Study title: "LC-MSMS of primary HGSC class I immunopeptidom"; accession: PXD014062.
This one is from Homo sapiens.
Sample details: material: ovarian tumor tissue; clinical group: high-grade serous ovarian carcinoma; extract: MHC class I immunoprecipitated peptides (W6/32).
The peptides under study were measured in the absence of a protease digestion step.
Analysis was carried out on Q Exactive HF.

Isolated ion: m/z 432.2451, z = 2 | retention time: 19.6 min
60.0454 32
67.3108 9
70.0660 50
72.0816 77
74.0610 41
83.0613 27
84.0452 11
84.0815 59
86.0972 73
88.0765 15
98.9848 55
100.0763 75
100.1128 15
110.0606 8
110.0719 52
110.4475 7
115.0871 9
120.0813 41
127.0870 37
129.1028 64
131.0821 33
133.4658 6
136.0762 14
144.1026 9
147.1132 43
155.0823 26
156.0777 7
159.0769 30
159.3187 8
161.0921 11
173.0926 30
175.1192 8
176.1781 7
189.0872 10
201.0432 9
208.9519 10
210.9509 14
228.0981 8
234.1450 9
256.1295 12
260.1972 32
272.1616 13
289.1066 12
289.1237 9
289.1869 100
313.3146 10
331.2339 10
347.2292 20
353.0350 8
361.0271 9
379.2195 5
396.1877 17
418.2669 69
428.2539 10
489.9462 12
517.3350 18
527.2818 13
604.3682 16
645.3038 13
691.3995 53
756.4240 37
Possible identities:
1. ATSSVSALK (firm)
Monoisotopic mass: 862.4760 Da
Explained intensity: 42%
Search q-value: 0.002
Source protein: DNA polymerase epsilon catalytic subunit A (POLE, Q07864)
Taxon: Homo sapiens
Stretches of unproven order: A1-T2
Ions assigned: 60.0454 = imm. S | 72.0816 = imm. V | 74.0610 = imm. T | 84.0815 = imm. K-NH3 | 86.0972 = imm. L/I | 129.1028 = y1-H2O | 147.1132 = y1 | 155.0823 = b2-H2O | 173.0926 = b2 | 260.1972 = y2 | 272.1616 = SAL internal | 331.2339 = y3 | 418.2669 = y4 | 517.3350 = y5 | 604.3682 = y6 | 691.3995 = y7